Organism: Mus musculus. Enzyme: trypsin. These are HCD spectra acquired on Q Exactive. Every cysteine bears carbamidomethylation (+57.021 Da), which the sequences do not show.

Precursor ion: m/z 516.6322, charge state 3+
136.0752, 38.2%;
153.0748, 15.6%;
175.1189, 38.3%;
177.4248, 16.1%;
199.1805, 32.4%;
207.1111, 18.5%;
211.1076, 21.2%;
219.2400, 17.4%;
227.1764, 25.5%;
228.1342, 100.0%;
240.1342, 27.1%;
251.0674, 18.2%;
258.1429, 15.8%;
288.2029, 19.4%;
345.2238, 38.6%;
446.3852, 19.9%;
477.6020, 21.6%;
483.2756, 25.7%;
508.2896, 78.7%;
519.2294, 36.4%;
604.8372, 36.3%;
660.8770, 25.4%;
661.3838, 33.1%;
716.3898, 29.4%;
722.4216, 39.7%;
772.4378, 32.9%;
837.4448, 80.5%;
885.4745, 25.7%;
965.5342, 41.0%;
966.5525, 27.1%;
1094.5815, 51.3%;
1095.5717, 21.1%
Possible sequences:
1. VQIIEKDTLYGLR, probability 0.99
Mods: none
Calculated mass: 1546.8719 Da
Precursor error: +1.9 ppm
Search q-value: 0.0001
From protein: Immunoglobulin superfamily member 10 (Igsf10, Q3V1M1)
Protein positions: 117-129
Peak annotations:
y1 +R	175.1189
y2 +L	288.2029
y3 +G	345.2238
y4 +Y	508.2896
y6 +TL	722.4216
y7 +D	837.4448
y8 +K	965.5342
y8++	483.2756
y9 +E	1094.5815
y11++ +II	660.8770
b2 +VQ	228.1342
y12-NH3++	716.3898
b2-NH3	211.1076
int. II-CO	199.1805
int. II	227.1764
int. EK-H2O	240.1342
int. EK	258.1429
immonium Y	136.0752
y11++ isotope	661.3838